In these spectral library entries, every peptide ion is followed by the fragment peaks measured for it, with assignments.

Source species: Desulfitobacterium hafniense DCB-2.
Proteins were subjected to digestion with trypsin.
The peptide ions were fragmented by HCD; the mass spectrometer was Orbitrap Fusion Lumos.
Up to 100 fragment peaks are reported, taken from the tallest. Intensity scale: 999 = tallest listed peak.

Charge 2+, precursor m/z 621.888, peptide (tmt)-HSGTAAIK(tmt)
110.072	61	imm(H)
155.127	24	?
156.124	18	?
157.134	16	?
158.137	16	?
159.134	19	?
159.141	19	?
164.083	13	?
167.093	12	?
173.151	86	?
175.158	46	?
176.161	76	?
176.167	51	?
178.250	29	?
180.078	30	?
181.110	12	?
182.085	14	?
186.154	56	?
188.161	97	?
188.167	30	?
212.105	19	?
218.152	14	?
222.159	13	?
225.100	21	?
229.168	13	?
230.172	999	whole tag
230.179	94	?
246.111	14	internal SGT
248.183	14	?
299.138	23	?
301.153	12	internal GTAA
317.148	18	internal SGTA
339.237	199	a(1)+
367.233	322	b(1)+
370.175	42	?
376.279	412	y(1)+
388.186	59	?
426.271	55	a(2)+
436.254	16	b(2)-H2O+
454.208	20	?
454.266	141	b(2)+
489.365	181	y(2)+
493.277	12	b(3)-H2O+
497.251	18	?
507.236	14	?
507.307	12	?
511.288	71	b(3)+
525.246	34	?
544.828	18	?
560.403	209	y(3)+
568.310	34	?
584.341	70	a(4)+
594.326	40	b(4)-H2O+
596.285	16	?
599.875	23	?
600.291	19	?
606.882	16	?
611.353	14	?
612.336	143	b(4)+
612.883	100	p-H2O++
631.440	164	y(4)+
638.331	19	?
639.345	19	?
655.379	56	a(5)+
665.363	34	b(5)-H2O+
681.375	13	?
683.374	229	b(5)+
709.369	25	?
712.380	12	?
718.415	21	?
726.417	59	a(6)+
732.489	66	y(5)+
736.401	25	b(6)-H2O+
754.412	356	b(6)+
789.511	239	y(6)+
839.502	44	a(7)+
849.486	14	b(7)-H2O+
855.477	12	?
856.477	17	?
858.534	55	y(7)-H2O+
859.483	19	?
867.497	176	b(7)+
876.544	560	y(7)+
884.523	13	?
885.508	59	?
926.513	21	?
928.510	15	?
934.526	17	?
995.592	26	?
1013.603	236	?
1040.621	14	?
1049.613	21	?
1052.622	15	?
1055.617	19	?
1066.632	54	?
1067.625	70	?
1070.632	76	?
1084.643	470	?
1087.649	267	?
1088.648	373	?
Confidence: 0.99

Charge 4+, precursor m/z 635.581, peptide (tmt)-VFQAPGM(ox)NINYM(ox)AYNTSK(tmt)
101.072	30	imm(Q)
119.050	44	?
120.082	57	imm(F)
136.077	692	imm(Y)
155.083	94	internal PG
171.078	28	?
171.114	26	?
178.255	48	?
191.087	42	internal M(ox)A-CO
200.141	69	internal NI-CO
207.115	50	?
216.100	30	internal NT
219.082	40	internal M(ox)A
228.136	50	internal NI
230.083	83	?
230.172	420	whole tag
233.094	34	?
238.121	27	?
250.121	54	internal NY-CO
262.088	34	internal M(ox)N
278.116	84	internal NY
301.247	142	a(1)+
302.120	119	internal PGM(ox)
302.690	48	?
308.190	33	?
310.179	35	?
311.109	49	internal YM(ox)
319.110	29	internal GM(ox)N
329.242	343	b(1)+
330.701	30	y(4)-H2O++
352.165	54	?
361.154	41	?
371.142	31	?
376.280	312	y(1)+
382.147	50	internal YM(ox)A
388.169	42	?
403.683	37	?
416.164	164	internal PGM(ox)N
421.783	51	?
425.153	75	internal NYM(ox)
448.317	52	a(2)+
460.246	47	?
463.313	525	y(2)+
464.329	48	?
465.250	39	?
476.312	446	b(2)+
478.326	149	?
484.227	38	?
489.331	34	?
493.339	245	?
496.191	28	internal NYM(ox)A
501.254	65	?
502.791	33	?
503.329	27	?
516.789	113	?
520.871	46	?
528.339	31	?
529.249	99	internal PGM(ox)NI
534.868	283	?
546.351	46	y(3)-H2O+
553.364	32	?
564.361	391	y(3)+
565.267	28	?
574.345	31	?
576.377	168	a(3)+
579.294	27	?
591.411	97	?
602.329	55	?
604.372	999	b(3)+
620.128	110	?
626.266	53	?
643.293	130	internal PGM(ox)NIN
647.414	183	a(4)+
658.383	48	b(4)-NH3+
660.394	153	y(4)-H2O+
661.379	155	y(4)-NH3+
675.409	974	b(4)+
678.405	441	y(4)+
708.885	26	?
736.394	35	?
737.425	31	?
740.884	61	?
771.912	40	?
789.330	34	?
806.357	85	?
823.459	58	y(5)-H2O+
824.445	82	y(5)-NH3+
829.485	173	b(6)+
841.470	153	y(5)+
894.496	44	y(6)-H2O+
895.483	71	y(6)-NH3+
900.489	27	?
912.510	126	y(6)+
976.521	56	b(7)+
987.523	68	?
995.544	44	y(7)-CH4SO+
1026.567	43	b(8)-CH4SO+
1090.565	70	b(8)+
1113.733	28	?
1157.629	30	?
Confidence: 0.99

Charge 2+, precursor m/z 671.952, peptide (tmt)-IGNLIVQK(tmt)
172.073	43	internal GN
173.151	46	?
175.158	22	?
176.161	40	?
176.167	10	?
178.251	18	?
186.155	47	?
188.161	59	?
188.168	11	?
200.141	13	internal NL-CO
228.136	21	internal NL
229.169	17	?
229.188	16	?
230.172	999	whole tag
230.179	45	?
240.136	13	?
257.163	15	?
285.158	120	internal GNL
313.247	15	?
315.263	230	a(1)+
329.185	14	?
330.274	10	?
333.192	11	?
341.222	15	internal NLI
343.258	195	b(1)+
353.222	29	?
370.249	24	?
376.280	250	y(1)+
381.217	11	?
398.244	54	internal GNLI
400.280	116	b(2)+
417.307	23	?
443.323	11	?
449.288	10	?
466.307	13	?
469.302	21	?
486.329	128	a(3)+
487.313	58	y(2)-NH3+
497.313	12	?
504.340	323	y(2)+
514.324	419	b(3)+
515.308	32	?
599.414	289	a(4)+
603.409	402	y(3)+
613.393	22	?
627.409	506	b(4)+
649.441	12	?
662.946	17	p-H2O++
663.439	100	p-NH3++
695.472	19	?
712.499	122	a(5)+
716.494	197	y(4)+
723.468	18	b(5)-NH3+
726.478	19	?
739.508	13	?
740.494	481	b(5)+
811.568	41	a(6)+
829.580	88	y(5)+
839.564	248	b(6)+
842.519	10	?
843.518	11	?
856.591	25	?
909.570	11	?
926.597	16	y(6)-NH3+
939.628	22	a(7)+
943.623	53	y(6)+
967.624	108	b(7)+
968.615	36	?
983.619	23	y(7)-NH3+
984.644	11	?
985.635	75	?
1000.646	276	y(7)+
1011.617	15	?
1096.703	10	?
1113.730	90	?
1167.746	45	?
1168.743	47	?
1170.753	37	?
1184.770	249	?
1185.768	312	?
1187.777	191	?
1188.776	240	?
Confidence: 0.99

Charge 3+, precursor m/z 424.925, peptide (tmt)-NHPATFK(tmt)
110.072	220	imm(H)
120.082	47	imm(F)
141.104	223	internal PA-CO
169.099	137	internal PA
173.094	15	internal AT
173.151	40	?
175.158	11	?
176.162	44	?
178.253	11	?
186.155	17	?
188.162	23	?
218.139	14	?
218.152	12	?
218.631	40	?
219.149	10	?
221.131	39	?
226.121	11	?
227.145	188	?
230.173	433	whole tag
231.115	18	?
232.629	11	b(2)-NH3++
235.122	13	internal HP
241.142	95	b(2)++
247.199	28	?
248.183	10	?
252.137	50	internal PAT-H2O
270.148	35	internal PAT
289.669	30	b(3)++
299.195	15	?
300.227	11	?
311.191	36	?
316.222	215	a(1)+
325.188	24	b(4)++
328.222	15	?
331.258	12	?
339.217	20	y(4)-H2O++
343.214	17	?
344.217	942	b(1)+
359.253	10	y(1)-NH3+
366.707	23	b(5)-H2O++
376.280	405	y(1)+
387.744	12	y(5)-H2O++
436.256	46	?
437.287	29	?
452.279	11	?
453.282	656	a(2)+
463.267	11	b(2)-H2O+
464.251	73	b(2)-NH3+
480.275	17	?
481.278	999	b(2)+
523.350	340	y(2)+
580.372	30	?
606.388	29	y(3)-H2O+
624.399	418	y(3)+
634.383	26	?
649.369	11	b(4)+
651.410	11	?
677.426	65	y(4)-H2O+
695.437	256	y(4)+
792.490	41	y(5)+
Confidence: 0.99

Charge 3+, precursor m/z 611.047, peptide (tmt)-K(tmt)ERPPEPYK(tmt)
116.072	29	?
136.077	34	imm(Y)
146.083	23	?
151.262	26	?
155.127	81	?
156.125	53	?
158.131	32	?
158.137	74	?
159.135	54	?
166.979	24	?
173.130	37	?
173.151	65	?
175.479	24	?
178.249	93	?
178.255	165	?
186.155	31	?
188.162	42	?
199.109	26	?
220.560	27	?
227.105	33	?
230.172	529	whole tag
231.915	25	?
243.533	26	?
244.521	25	?
246.369	25	?
262.153	39	?
319.175	77	?
324.159	42	internal PPE
343.048	28	?
358.743	39	b(2)++
376.280	207	y(1)+
376.477	29	?
414.282	42	?
414.785	43	?
415.783	146	?
422.797	30	?
428.281	124	b(3)-NH3++
433.301	35	?
436.794	180	b(3)++
457.760	28	?
477.308	39	?
480.277	110	y(6)++
490.299	31	?
539.345	65	y(2)+
558.830	35	?
559.010	54	?
575.858	55	?
584.372	148	?
587.435	40	b(1)+
589.856	111	b(6)-NH3++
597.709	46	?
598.369	203	b(6)++
605.370	203	p-NH3+++
605.704	268	p-NH3+++ isotope
606.039	422	p-NH3+++ 2nd isotope
636.398	478	y(3)+
664.847	33	?
676.438	67	?
696.450	27	?
698.424	31	?
716.479	32	b(2)+
717.467	36	?
737.433	136	?
765.440	52	y(4)+
797.606	32	?
801.423	33	?
801.480	45	?
801.983	131	?
802.424	33	?
820.483	46	?
828.489	71	?
828.990	160	?
829.491	229	?
830.556	75	?
837.003	275	?
837.503	850	?
838.003	999	?
853.005	35	?
855.550	74	b(3)-NH3+
862.492	71	y(5)+
863.496	82	?
872.582	31	b(3)+
959.546	215	y(6)+
1009.608	39	?
1038.609	55	?
1042.617	31	?
1150.706	58	?
1179.706	38	?
1444.809	32	?
1481.833	34	?
1498.836	36	?
1499.838	58	?
1506.853	36	?
1514.862	87	?
1515.864	99	?
1516.865	210	?
1518.865	169	?
1520.874	74	?
1522.881	158	?
1690.865	33	?
Confidence: 0.99

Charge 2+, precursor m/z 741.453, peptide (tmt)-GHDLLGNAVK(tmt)
110.072	302	imm(H)
116.072	37	?
134.030	27	?
155.127	33	?
156.125	31	?
159.135	39	?
169.135	35	?
173.151	99	?
175.121	90	?
176.161	59	?
178.253	489	?
185.167	60	?
186.155	64	?
188.161	77	?
201.459	24	?
205.958	24	?
213.161	65	?
224.412	24	?
227.659	24	?
229.169	30	?
230.172	818	whole tag
230.179	53	?
253.095	79	internal HD
259.199	50	a(1)+
264.167	26	?
287.194	166	b(1)+
293.423	26	?
301.247	31	?
312.231	41	?
328.200	32	?
329.241	47	?
339.237	102	?
348.169	57	?
366.231	26	?
367.233	246	?
376.279	520	y(1)+
385.222	30	?
390.212	28	?
396.260	136	a(2)+
402.250	150	?
411.740	36	b(6)++
413.053	26	?
424.256	161	b(2)+
438.306	43	?
441.283	50	?
451.055	33	?
457.302	49	?
466.302	175	?
467.297	41	?
475.349	164	y(2)+
485.335	29	?
488.287	41	?
517.277	132	?
528.200	29	?
539.283	999	b(3)+
546.387	169	y(3)+
579.387	158	?
594.310	31	?
624.374	59	a(4)+
626.376	38	?
627.408	47	?
652.368	406	b(4)+
660.431	60	y(4)+
678.456	217	?
691.889	128	?
706.354	38	?
717.452	442	y(5)+
720.433	76	?
732.447	65	p-H2O++
732.940	41	p-NH3++
737.457	119	a(5)+
765.452	234	b(5)+
777.524	106	?
822.475	128	b(6)+
830.537	241	y(6)+
866.500	33	?
908.523	55	a(7)+
936.518	279	b(7)+
943.621	256	y(7)+
979.559	72	a(8)+
981.531	44	?
1007.555	282	b(8)+
1058.648	151	y(8)+
1078.630	40	a(9)+
1106.625	198	b(9)+
1124.639	43	?
1186.649	50	?
1195.715	61	y(9)+
1225.647	32	?
1252.733	86	?
1306.739	87	?
1309.758	66	?
1323.770	281	?
1326.777	201	?
1327.773	202	?
1351.723	33	?
1365.737	35	?
1382.770	179	?
1455.588	34	?
1481.842	61	?
Confidence: 0.99